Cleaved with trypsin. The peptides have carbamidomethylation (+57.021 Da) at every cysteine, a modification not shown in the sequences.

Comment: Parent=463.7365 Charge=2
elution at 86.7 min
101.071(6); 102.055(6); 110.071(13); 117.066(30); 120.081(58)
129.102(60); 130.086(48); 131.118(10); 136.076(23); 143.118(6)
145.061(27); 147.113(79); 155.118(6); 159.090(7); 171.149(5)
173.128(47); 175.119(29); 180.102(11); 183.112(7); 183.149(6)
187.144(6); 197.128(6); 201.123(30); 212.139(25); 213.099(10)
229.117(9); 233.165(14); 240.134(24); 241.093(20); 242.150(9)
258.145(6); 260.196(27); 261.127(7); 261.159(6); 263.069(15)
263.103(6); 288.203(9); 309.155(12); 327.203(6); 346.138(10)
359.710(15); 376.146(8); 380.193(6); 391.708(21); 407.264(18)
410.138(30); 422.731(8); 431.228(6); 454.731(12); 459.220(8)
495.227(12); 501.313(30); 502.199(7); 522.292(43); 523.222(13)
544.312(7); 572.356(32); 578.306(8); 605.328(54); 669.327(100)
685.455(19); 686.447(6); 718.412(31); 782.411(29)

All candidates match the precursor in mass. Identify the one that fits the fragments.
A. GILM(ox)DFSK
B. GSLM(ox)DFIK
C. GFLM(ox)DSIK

B, namely GSLM(ox)DFIK.

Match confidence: very strong
Annotated peaks:
a2 117.066
immonium F 120.081
y1-H2O 129.102
y1-NH3 130.086
b2 145.061
y1 147.113
SL-CO internal 173.128
SL-H2O internal 183.112
SL internal 201.123
FI-CO internal 233.165
b3-H2O 240.134
b3 258.145
y2 260.196
LM(ox) internal 261.127
FI internal 261.159
M(ox)D internal 263.069
DF internal 263.103
y6-CH4SO++ 359.710
y6++ 391.708
y3 407.264
M(ox)DF internal 410.138
precursor-H2O++ 454.731
b5-H2O 502.199
y4 522.292
LM(ox)DF internal 523.222
y5-CH4SO 605.328
y5 669.327
y6-CH4SO 718.412
y6 782.411